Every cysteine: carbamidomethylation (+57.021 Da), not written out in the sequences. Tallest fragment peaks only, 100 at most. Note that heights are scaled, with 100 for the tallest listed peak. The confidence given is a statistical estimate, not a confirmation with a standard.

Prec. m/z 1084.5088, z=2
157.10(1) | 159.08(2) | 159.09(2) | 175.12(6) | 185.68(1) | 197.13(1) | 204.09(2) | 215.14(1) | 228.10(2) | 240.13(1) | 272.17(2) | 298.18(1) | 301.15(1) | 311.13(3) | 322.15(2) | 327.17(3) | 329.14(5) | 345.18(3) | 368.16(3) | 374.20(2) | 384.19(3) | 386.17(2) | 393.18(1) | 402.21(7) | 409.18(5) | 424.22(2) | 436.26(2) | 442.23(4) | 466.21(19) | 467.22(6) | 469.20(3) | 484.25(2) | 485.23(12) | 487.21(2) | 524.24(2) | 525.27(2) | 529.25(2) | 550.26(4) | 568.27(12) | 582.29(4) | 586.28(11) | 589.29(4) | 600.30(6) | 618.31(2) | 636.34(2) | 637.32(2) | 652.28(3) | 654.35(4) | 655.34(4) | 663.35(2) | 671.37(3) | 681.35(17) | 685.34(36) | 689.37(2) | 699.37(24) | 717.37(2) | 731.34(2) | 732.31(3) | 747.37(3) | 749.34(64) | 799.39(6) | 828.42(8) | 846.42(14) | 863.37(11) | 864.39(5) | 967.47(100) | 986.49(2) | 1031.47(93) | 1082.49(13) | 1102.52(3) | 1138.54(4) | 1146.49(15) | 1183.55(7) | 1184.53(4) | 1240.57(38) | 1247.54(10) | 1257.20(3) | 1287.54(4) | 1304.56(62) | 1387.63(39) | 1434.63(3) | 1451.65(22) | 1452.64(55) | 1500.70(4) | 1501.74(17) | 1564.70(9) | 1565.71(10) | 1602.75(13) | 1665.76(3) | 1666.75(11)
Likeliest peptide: VGTSGTTLFGTDPANPWGSM(ox)R, probability 99%
Modified residues: oxidation on M20 | Precursor mass error: +1.2 ppm | Intensity explained: 71% | Species: Sordaria macrospora | Precursor neutral mass: 2167.003 Da | Order not shown by the fragments: V1-G2, T3-S4, G5-T6, P13-A14
Explained peaks: 157.10 = b2, 159.08 = internal GT, 159.09 = immonium W, 175.12 = y1, 240.13 = b3-H2O, 322.15 = y2, 327.17 = b4-H2O, 345.18 = b4, 384.19 = b5-H2O, 402.21 = y4-CH4SO, 409.18 = y3, 466.21 = y4, 485.23 = b6-H2O, 586.28 = b7-H2O, 652.28 = y5, 685.34 = y6-CH4SO, 699.37 = b8-H2O, 717.37 = b8, 732.31 = y6-NH3, 749.34 = y6, 846.42 = b9-H2O, 863.37 = y7, 967.47 = y9-CH4SO, 1031.47 = y9, 1082.49 = y10-CH4SO, 1146.49 = y10, 1240.57 = y12-CH4SO, 1247.54 = y11, 1287.54 = y12-NH3, 1304.56 = y12, 1387.63 = y13-CH4SO, 1434.63 = y13-NH3, 1451.65 = y13, 1564.70 = y14, 1565.71 = y14 iso1, 1665.76 = y15

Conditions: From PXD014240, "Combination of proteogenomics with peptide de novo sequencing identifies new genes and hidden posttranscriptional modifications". Taxon: Sordaria macrospora. Conditions of this sample: strain: R19027 (wild type); genotype: wild type; genome: PRJNA391581; material: mycelium; time: 7 days; medium: BMM liquid medium; method: trypsin digestion, pH 8. Protease: trypsin.